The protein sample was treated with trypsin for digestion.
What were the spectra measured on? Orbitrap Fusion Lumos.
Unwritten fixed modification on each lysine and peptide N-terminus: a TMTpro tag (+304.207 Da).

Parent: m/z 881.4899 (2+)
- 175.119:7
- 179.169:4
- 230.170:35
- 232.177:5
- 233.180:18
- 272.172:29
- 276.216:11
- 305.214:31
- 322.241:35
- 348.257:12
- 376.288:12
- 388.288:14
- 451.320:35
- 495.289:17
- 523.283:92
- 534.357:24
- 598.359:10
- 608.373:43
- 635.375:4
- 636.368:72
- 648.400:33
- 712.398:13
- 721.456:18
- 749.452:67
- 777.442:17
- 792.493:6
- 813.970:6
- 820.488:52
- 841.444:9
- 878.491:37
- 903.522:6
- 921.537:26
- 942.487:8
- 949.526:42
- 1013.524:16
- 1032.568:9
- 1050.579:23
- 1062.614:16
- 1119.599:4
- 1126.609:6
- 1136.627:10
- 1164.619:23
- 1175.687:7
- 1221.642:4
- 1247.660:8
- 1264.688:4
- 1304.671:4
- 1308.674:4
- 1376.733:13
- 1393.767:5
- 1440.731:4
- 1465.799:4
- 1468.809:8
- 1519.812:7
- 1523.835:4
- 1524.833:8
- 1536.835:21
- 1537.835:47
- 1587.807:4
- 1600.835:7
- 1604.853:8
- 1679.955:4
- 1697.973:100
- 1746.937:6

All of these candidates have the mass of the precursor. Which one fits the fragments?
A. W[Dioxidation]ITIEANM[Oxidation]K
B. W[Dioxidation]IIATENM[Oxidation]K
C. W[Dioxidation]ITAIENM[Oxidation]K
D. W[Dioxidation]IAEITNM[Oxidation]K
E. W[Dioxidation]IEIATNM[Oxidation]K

B, that is, W[Dioxidation]IIATENM[Oxidation]K.

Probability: 90%
Fragment matches: 451.320 (y1) | 598.359 (y2) | 712.398 (y3) | 841.444 (y4) | 942.487 (y5) | 1013.524 (y6) | 1126.609 (y7) | 523.283 (b1) | 636.368 (b2) | 749.452 (b3) | 820.488 (b4) | 921.537 (b5) | 1050.579 (b6) | 1164.619 (b7) | 534.357 (y2-CH4SO) | 648.400 (y3-CH4SO) | 777.442 (y4-CH4SO) | 878.491 (y5-CH4SO) | 949.526 (y6-CH4SO) | 1062.614 (y7-CH4SO) | 1175.687 (y8-CH4SO) | 903.522 (b5-H2O) | 1032.568 (b6-H2O) | 1247.660 (b8-CH4SO) | 495.289 (a1) | 608.373 (a2) | 721.456 (a3) | 792.493 (a4) | 1136.627 (a7) | 305.214 (whole tag)